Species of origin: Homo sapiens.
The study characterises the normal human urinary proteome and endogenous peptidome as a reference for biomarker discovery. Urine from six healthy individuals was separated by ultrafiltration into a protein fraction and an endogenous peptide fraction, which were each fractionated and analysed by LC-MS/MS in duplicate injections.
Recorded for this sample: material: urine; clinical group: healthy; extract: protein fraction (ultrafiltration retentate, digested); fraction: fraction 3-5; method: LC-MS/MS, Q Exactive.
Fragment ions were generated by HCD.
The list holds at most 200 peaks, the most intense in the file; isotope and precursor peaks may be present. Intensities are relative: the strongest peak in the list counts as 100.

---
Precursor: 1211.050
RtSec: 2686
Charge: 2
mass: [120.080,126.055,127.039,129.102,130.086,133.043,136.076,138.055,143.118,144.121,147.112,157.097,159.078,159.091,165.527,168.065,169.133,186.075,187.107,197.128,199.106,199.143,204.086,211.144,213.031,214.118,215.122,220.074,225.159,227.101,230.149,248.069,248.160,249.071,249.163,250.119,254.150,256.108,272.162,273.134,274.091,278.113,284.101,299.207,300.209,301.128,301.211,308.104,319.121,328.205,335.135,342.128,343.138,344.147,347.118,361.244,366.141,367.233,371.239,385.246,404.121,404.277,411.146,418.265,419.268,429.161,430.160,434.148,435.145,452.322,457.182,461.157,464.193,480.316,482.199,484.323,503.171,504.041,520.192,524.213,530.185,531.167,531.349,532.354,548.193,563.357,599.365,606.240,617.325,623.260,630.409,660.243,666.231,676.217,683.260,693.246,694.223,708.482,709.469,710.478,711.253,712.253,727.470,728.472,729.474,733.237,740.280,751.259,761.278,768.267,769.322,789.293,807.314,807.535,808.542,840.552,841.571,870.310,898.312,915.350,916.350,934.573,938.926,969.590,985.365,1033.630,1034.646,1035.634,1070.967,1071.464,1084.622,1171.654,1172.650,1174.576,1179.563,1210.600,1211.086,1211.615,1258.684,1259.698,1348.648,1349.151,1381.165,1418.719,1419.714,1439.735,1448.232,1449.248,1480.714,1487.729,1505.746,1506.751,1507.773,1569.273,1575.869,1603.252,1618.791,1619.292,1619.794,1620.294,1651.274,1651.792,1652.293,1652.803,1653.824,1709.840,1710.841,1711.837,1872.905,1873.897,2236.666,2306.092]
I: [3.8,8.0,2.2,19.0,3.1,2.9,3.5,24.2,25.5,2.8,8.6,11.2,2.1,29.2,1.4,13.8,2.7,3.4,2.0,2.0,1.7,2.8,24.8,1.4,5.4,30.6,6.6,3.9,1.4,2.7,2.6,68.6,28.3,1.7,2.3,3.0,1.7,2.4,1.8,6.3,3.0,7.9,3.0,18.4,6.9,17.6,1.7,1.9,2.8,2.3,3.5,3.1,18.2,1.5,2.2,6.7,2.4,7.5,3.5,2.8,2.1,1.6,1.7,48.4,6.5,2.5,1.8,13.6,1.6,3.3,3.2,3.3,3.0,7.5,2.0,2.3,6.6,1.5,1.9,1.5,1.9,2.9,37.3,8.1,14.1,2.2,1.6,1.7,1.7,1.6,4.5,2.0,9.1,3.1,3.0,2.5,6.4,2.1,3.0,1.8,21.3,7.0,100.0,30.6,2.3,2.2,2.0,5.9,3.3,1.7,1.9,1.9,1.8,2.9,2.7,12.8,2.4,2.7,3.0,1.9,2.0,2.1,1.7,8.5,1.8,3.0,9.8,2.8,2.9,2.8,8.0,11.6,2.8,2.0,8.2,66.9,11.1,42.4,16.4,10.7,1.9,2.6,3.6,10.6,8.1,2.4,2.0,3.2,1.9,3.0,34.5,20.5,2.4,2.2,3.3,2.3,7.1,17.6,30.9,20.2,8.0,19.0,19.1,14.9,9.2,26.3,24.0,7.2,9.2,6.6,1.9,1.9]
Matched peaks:
120.08 → F immonium
129.10 → y1-H2O
130.09 → y1-NH3
133.04 → C(cam) immonium
136.08 → Y immonium
147.11 → y1
159.09 → W immonium
169.13 → int(PV-CO)
197.13 → int(PV)
211.14 → int(LP)
220.07 → a2
230.15 → y2-H2O
248.07 → b2
248.16 → y2
249.07 → b2+i
249.16 → y2+i
250.12 → int(NY-CO)
254.15 → int(GLT-H2O)
272.16 → int(GLT)
273.13 → int(WN-CO)
278.11 → int(NY)
301.13 → int(WN)
319.12 → int(C(+57.02)W-CO)
335.14 → int(NYG)
347.12 → int(C(+57.02)W)
361.24 → y3
367.23 → int(PVLG)
385.25 → int(LGLT)
418.27 → y4
419.27 → y4+i
434.15 → b3
461.16 → int(C(+57.02)WN)
464.19 → int(WNY)
480.32 → int(PVLGL)
482.20 → int(NYGF)
520.19 → a4
530.19 → b4-H2O
531.17 → b4-NH3
531.35 → y5
532.35 → y5+i
548.19 → b4
683.26 → a5
693.25 → b5-H2O
694.22 → b5-NH3
711.25 → b5
712.25 → b5+i
727.47 → y7
728.47 → y7+i
729.47 → y7+2i
740.28 → a6
768.27 → b6
840.55 → y8
898.31 → b7-NH3
915.35 → b7
916.35 → b7+i
969.59 → y9
1084.62 → y10
1171.65 → y11
1172.65 → y11+i
1258.68 → y12
1259.70 → y12+i
1418.72 → y13
1419.71 → y13+i
1487.73 → y14-H2O
1505.75 → y14
1506.75 → y14+i
1709.84 → y16
1710.84 → y16+i
1711.84 → y16+2i
1872.91 → y17
1873.90 → y17+i
ID: SC(+57.02)WNYGFSC(+57.02)SSDELPVLGLTK with an M+1 precursor, strong, 90%
Modifications: carbamidomethylation on C2 and carbamidomethylation on C9
Matched intensity: 55%
Taxon: Homo sapiens
Order not fixed by the main ion series: S1-C2, P15-V16